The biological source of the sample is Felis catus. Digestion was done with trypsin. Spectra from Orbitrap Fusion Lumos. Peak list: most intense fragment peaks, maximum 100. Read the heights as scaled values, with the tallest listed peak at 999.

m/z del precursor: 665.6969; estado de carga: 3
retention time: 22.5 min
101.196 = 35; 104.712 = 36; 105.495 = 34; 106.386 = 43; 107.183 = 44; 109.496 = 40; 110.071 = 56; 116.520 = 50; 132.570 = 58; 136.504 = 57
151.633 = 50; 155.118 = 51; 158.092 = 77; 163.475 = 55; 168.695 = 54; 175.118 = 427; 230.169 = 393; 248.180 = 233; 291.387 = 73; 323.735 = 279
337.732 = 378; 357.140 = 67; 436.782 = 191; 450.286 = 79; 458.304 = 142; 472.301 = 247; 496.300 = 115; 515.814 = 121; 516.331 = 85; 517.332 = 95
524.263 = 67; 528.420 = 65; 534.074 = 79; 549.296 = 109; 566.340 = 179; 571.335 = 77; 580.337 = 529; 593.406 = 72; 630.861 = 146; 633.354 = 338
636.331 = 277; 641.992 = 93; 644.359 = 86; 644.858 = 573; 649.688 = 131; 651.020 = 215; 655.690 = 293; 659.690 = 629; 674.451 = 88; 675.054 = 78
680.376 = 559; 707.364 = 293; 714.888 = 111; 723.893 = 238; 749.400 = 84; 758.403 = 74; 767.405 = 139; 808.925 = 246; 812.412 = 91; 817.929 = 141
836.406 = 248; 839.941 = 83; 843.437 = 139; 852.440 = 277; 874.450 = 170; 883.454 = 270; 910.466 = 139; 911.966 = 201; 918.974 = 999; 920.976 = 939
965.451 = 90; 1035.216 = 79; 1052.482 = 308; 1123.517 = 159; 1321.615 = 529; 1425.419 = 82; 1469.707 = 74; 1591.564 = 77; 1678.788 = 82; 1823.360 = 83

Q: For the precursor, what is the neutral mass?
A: Using (m/z − 1.00728) × 3, the mass is 1994.069 Da.

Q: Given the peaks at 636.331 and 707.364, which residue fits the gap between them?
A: Spacing 71.033 -> alanine (A), residue mass 71.037.

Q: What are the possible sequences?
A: [TMT6plex]-SK[TMT6plex]PTASEEASSTSVR (confidence 0.99)

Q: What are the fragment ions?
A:
* 175.118 = y(1)
* 549.296 = y(5)
* 636.331 = y(6)
* 707.364 = y(7)
* 836.406 = y(8)
* 965.451 = y(9)
* 1052.482 = y(10)
* 1123.517 = y(11)
* 1321.615 = y(13)
* 839.941 = y(14) 2+
* 674.451 = b(2)
* 337.732 = b(2) 2+
* 436.782 = b(4) 2+
* 472.301 = b(5) 2+
* 515.814 = b(6) 2+
* 580.337 = b(7) 2+
* 644.858 = b(8) 2+
* 680.376 = b(9) 2+
* 723.893 = b(10) 2+
* 767.405 = b(11) 2+
* 817.929 = b(12) 2+
* 158.092 = y(1)-NH3
* 571.335 = b(7)-H2O 2+
* 714.888 = b(10)-H2O 2+
* 758.403 = b(11)-H2O 2+
* 808.925 = b(12)-H2O 2+
* 852.440 = b(13)-H2O 2+
* 659.690 = p-H2O 3+
* 230.169 = cleaved tag